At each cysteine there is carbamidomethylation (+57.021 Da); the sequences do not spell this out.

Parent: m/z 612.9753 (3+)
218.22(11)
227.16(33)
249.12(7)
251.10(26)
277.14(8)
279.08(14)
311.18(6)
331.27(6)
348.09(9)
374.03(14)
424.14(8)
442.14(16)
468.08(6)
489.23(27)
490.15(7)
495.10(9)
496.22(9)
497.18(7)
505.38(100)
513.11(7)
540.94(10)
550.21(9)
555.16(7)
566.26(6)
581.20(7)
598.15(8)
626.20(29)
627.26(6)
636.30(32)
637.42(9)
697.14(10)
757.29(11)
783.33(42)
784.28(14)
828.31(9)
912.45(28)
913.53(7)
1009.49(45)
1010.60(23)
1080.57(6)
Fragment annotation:
| m/z | ion |
|---|---|
| 218.22 | y2+ +AK |
| 331.27 | y3+ +I |
| 489.23 | y5+ +GT |
| 636.30 | y6+ +F |
| 783.33 | y7+ +F |
| 912.45 | y8+ +E |
| 1009.49 | y9+ +P |
| 505.38 | y9++ |
| 1080.57 | y10+ +A |
| 540.94 | y10++ |
| 279.08 | b2+ +MF |
| 442.14 | b3+ +Y |
| 555.16 | b4+ +L |
| 626.20 | b5+ +A |
| 757.29 | b6+ +M |
| 828.31 | b7+ +A |
| 424.14 | b3-H2O+ |
| 251.10 | a2+ |
| 490.15 | y5+ 13C |
| 627.26 | b5+ 13C |
| 637.42 | y6+ 13C |
| 784.28 | y7+ 13C |
| 913.53 | y8+ 13C |
| 1010.60 | y9+ 13C |
Interpretation: MFYLAMAPEFFGTIAK [99%]
PTMs: none
Theoretical neutral mass: 1835.8990 Da
Precursor error: +2.7 ppm
Protein match: Glucose-6-phosphate 1-dehydrogenase (zwf, P54547)
Residues: 114-129
Organism: Bacillus subtilis
Measured neutral mass: 1835.904 Da
Stretches of unproven order: M1-F2, G12-T13, A15-K16

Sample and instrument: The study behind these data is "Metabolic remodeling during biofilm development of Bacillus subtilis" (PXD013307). Sample organism: Bacillus subtilis subsp. subtilis NCIB 3610 = ATCC 6051 = DSM 10. Recorded for this sample: strain: NCIB 3610; material: pellicle biofilm cells; time: 28 h. The enzyme used for digestion was trypsin. Fragmentation by HCD. Low-resolution MS/MS; allow 0.5 m/z on fragment masses.